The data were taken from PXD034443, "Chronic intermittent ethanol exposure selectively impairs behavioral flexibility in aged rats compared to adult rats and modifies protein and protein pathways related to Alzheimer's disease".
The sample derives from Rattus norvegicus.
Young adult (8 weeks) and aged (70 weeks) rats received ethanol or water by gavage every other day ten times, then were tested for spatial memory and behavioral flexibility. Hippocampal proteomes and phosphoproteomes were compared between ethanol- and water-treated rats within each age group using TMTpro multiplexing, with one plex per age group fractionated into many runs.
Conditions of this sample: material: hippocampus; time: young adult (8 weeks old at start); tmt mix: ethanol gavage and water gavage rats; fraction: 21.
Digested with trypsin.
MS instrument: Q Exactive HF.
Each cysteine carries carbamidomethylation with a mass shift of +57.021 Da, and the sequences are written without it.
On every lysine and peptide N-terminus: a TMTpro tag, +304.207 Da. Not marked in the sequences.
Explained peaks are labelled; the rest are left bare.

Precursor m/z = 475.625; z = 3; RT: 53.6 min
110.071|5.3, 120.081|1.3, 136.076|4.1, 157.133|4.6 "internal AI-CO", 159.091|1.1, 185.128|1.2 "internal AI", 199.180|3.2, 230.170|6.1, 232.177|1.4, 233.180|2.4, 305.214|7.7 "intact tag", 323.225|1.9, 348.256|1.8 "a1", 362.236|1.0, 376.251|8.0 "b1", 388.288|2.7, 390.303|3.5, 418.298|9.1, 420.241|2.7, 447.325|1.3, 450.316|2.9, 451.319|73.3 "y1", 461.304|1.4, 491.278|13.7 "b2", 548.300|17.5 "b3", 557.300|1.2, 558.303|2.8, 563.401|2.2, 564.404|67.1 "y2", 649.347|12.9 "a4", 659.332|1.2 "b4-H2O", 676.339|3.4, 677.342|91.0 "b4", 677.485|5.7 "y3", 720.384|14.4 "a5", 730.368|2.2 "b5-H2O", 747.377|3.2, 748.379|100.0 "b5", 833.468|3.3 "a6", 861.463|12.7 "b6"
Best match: ADGEAILK 0.99
Molecular formula: C51[13C]14H111N11[15N]4O19; Theoretical neutral mass: 1423.8532 Da; Intensity explained: 87%; Bonds covered: 7 of 7; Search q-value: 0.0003; Neutral mass: 1423.853 Da; Order not shown by the fragments: none